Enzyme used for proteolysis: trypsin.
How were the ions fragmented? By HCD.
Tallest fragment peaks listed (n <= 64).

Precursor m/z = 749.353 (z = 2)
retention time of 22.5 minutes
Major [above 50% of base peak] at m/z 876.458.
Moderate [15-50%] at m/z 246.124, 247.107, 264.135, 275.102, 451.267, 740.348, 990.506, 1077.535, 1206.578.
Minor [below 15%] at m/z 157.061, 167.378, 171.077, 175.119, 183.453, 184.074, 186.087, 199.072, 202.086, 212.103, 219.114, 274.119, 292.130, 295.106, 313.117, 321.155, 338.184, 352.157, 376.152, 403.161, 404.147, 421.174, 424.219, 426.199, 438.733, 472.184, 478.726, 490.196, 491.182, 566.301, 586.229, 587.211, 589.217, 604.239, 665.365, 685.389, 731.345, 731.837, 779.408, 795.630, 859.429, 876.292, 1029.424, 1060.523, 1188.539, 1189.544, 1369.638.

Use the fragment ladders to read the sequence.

The neutral mass calculated from the precursor m/z 749.353 and charge 2+ is 1496.691 Da.

y ions read from the C-terminal end; the starting point is water plus a proton (19.018):
y1 175.119: +156.101 = R
y2 338.184: +163.065 = Y
y3 451.267: +113.083 = L/I
y4 566.301: +115.034 = D
y5 665.365: +99.064 = V
y6 779.408: +114.043 = N
y7 876.458: +97.050 = P
y8 990.506: +114.048 = N
y9 1077.535: +87.029 = S
y10 1206.578: +129.043 = E
y11 1369.638: +163.060 = Y
Last y ion to MH+: 128.06 = Q

b ladder from the N-terminus, baseline proton = 1.007:
b2 292.130: +291.123 = a mass that would fit Q + Y
b3 421.174: +129.044 = E

The peptide assignment is QYESNPNVDIYR, for which the calculated mass is 1496.690 Da. The steps do not tell L from I, so the letters chosen there are not shown by the ladders.

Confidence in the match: secure
Annotated peaks:
175.119 y(1)
212.103 int. NP
264.135 a(2)
274.119 b(2)-H2O
275.102 b(2)-NH3
292.130 b(2)
321.155 y(2)-NH3
338.184 y(2)
403.161 b(3)-H2O
404.147 b(3)-NH3
421.174 b(3)
426.199 int. PNVD
438.733 y(7) 2+
451.267 y(3)
490.196 b(4)-H2O
491.182 b(4)-NH3
566.301 y(4)
604.239 b(5)-H2O
665.365 y(5)
740.348 parent-H2O 2+
779.408 y(6)
859.429 y(7)-NH3
876.458 y(7)
990.506 y(8)
1029.424 b(9)-H2O
1077.535 y(9)
1189.544 y(10)-NH3
1206.578 y(10)
1369.638 y(11)